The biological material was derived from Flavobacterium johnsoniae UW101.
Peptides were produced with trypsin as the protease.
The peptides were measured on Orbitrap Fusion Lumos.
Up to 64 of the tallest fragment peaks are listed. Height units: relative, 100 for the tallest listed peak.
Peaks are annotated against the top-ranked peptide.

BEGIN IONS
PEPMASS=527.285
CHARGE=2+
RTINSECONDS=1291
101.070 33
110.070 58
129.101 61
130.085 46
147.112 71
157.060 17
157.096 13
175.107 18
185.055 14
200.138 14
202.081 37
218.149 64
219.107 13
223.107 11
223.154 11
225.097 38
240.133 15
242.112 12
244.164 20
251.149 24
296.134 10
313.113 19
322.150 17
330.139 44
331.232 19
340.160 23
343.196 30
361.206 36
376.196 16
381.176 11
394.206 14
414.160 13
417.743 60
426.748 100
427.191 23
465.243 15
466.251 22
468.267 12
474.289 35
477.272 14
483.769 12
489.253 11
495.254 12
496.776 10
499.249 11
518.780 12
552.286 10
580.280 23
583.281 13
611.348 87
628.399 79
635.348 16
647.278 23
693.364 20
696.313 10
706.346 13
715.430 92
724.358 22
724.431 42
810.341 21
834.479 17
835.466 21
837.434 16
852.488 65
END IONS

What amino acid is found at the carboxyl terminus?
K (lysine).

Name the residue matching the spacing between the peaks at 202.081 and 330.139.
The residue matching the gap of 128.058 is glutamine (Q), residue mass 128.059.

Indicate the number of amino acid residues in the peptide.
9 residues.

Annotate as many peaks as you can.
147.112: y1 +K; 218.149: y2 +A; 361.206: y3 +E[+14.0157]; 474.289: y4 +I; 611.348: y5 +H; 724.431: y6 +I; 852.488: y7 +Q; 426.748: y7 2+; 483.769: y8 2+ +N; 202.081: b2 +SN; 330.139: b3 +Q; 580.280: b5 +IH; 693.364: b6 +I; 129.101: y1-H2O; 130.085: y1-NH3; 200.138: y2-H2O; 343.196: y3-H2O; 834.479: y7-H2O; 835.466: y7-NH3; 417.743: y7-H2O 2+; 185.055: b2-NH3; 313.113: b3-NH3; 552.286: a5; 223.154: int. IH-CO; 251.149: int. IH; 376.196: int. HIE[+14.0157]-H2O; 394.206: int. HIE[+14.0157]; 465.243: int. HIE[+14.0157]A; 101.070: imm Q; 110.070: imm H

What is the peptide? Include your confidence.
SNQIHIE[+14.0157]AK (90%)

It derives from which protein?
4-hydroxy-tetrahydrodipicolinate reductase (dapB, A5FNI0), residues 166 to 174.

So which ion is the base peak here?
m/z 426.748 is labelled y7 2+, which refers to the last 7 residues (QIHIEAK), charge 2+.